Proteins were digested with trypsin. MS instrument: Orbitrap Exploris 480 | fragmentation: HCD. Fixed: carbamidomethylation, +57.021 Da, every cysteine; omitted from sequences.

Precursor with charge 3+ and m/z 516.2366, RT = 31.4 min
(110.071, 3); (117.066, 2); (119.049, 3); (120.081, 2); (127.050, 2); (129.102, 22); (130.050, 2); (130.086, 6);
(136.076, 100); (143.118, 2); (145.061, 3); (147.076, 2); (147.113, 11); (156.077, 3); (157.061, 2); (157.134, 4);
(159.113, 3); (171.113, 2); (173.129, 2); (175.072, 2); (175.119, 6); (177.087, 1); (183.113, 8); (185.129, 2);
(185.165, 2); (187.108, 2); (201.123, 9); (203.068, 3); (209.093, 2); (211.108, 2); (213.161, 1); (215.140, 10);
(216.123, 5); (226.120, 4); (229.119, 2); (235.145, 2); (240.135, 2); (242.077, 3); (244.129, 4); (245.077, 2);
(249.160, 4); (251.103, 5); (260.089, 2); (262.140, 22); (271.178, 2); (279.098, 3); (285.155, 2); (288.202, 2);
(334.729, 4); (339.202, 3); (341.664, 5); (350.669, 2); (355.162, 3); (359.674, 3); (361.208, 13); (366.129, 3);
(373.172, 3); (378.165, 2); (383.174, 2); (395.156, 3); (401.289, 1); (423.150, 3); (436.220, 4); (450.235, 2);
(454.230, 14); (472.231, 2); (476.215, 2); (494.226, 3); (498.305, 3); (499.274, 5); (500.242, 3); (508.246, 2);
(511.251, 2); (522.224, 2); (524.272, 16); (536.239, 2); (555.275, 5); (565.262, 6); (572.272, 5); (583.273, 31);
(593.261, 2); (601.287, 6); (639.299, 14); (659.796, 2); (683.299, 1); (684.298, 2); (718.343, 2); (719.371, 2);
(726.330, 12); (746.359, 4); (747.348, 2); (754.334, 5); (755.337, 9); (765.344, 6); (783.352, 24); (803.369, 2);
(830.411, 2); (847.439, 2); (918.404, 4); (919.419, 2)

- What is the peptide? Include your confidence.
  #1 EVKDEYGSDYVDK - very high

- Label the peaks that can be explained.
  117.066 (GS-28 internal), 127.050 (GS-18 internal), 129.102 (y1-18), 130.086 (y1-17), 136.076 (imm. Y), 145.061 (GS internal), 147.113 (y1), 175.072 (SD-28 internal), 201.123 (a2), 203.068 (SD internal), 211.108 (b2-18), 229.119 (b2), 242.077 (GSD-18 internal), 244.129 (y2-18), 245.077 (DE internal), 251.103 (DY-28 internal), 260.089 (GSD internal), 262.140 (y2), 279.098 (DY internal), 339.202 (b3-18), 355.162 (KDE-18 internal), 361.208 (y3), 366.129 (SDY internal), 373.172 (KDE internal), 378.165 (DYV internal), 383.174 (y7-18(2+)), 423.150 (YGSD internal), 454.230 (b4-18), 524.272 (y4), 536.239 (KDEY internal), 583.273 (b5-18), 601.287 (b5), 639.299 (y5), 659.796 (y11(2+)), 726.330 (y6), 765.344 (y7-18), 783.352 (y7)

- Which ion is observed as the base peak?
  m/z 136.076 is labelled imm. Y, which refers to the immonium ion of tyrosine.